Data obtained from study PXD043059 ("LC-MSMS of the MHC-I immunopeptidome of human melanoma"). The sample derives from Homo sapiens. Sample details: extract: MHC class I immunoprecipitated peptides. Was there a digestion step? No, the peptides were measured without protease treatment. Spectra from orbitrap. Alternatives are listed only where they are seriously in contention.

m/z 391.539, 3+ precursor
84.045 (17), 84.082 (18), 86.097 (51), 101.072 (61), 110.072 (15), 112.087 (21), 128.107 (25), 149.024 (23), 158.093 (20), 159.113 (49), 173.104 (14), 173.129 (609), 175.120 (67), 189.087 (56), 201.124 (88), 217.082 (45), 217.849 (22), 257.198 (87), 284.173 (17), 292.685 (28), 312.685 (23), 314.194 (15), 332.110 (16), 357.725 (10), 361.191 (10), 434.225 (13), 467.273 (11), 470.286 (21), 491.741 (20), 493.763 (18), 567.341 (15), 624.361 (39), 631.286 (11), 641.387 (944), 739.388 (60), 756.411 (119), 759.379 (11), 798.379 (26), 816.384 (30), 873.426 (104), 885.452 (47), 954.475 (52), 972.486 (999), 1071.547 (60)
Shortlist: {"TVSEDGPGVRR": 0.99}
Mods: none; Monoisotopic mass: 1171.5945 Da; Share of listed intensity explained: 85%; Cleavages seen: 7 of 10; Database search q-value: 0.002; Protein match: Probable RNA polymerase II nuclear localization protein SLC7A6OS (SLC7A6OS, Q96CW6); Order taken from the database: P7-R10
What each peak is:
175.120  y1
292.685  y5 2+
641.387  y6
756.411  y7
885.452  y8
972.486  y9
1071.547  y10
201.124  b2
158.093  y1-NH3
314.194  y2-NH3
470.286  y4-NH3
567.341  y5-NH3
284.173  y5-NH3 2+
624.361  y6-NH3
312.685  y6-NH3 2+
739.388  y7-NH3
434.225  y8-H2O 2+
954.475  y9-H2O
173.129  a2
189.087  internal-SE-CO
217.082  internal-SE
332.110  internal-SED
84.045  imm. E-H2O
112.087  imm. R-NH3